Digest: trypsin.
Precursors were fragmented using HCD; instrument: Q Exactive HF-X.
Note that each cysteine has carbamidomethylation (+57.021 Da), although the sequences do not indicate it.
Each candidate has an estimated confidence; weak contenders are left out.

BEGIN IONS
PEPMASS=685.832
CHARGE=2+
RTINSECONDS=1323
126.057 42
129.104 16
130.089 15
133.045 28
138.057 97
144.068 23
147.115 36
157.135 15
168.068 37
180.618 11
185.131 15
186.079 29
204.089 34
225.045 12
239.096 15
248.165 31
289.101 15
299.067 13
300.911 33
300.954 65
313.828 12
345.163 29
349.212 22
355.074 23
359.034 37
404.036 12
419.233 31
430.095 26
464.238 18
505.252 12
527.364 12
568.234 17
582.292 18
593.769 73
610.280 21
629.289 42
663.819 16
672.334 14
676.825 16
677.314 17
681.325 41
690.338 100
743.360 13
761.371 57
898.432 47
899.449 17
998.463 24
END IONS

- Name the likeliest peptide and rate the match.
  #1 IACQHAPEDTTK 0.99

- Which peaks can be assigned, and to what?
  147.115 (y1+), 248.165 (y2+), 349.212 (y3+), 464.238 (y4+), 690.338 (y6+), 761.371 (y7+), 898.432 (y8+), 593.769 (y10++), 629.289 (y11++), 185.131 (b2+), 345.163 (b3+), 610.280 (b5+), 681.325 (b6+), 129.104 (y1-H2O+), 130.089 (y1-NH3+), 672.334 (y6-H2O+), 743.360 (y7-H2O+), 157.135 (a2+), 582.292 (a5+), 676.825 (prec-H2O++), 677.314 (prec-NH3++), 289.101 (internal CQ), 133.045 (C(cam) immonium)

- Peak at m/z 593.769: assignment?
  It is y10++ at m/z 593.769: the last 10 residues (CQHAPEDTTK), charge 2+.

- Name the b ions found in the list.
  b2, b3, b5 and b6.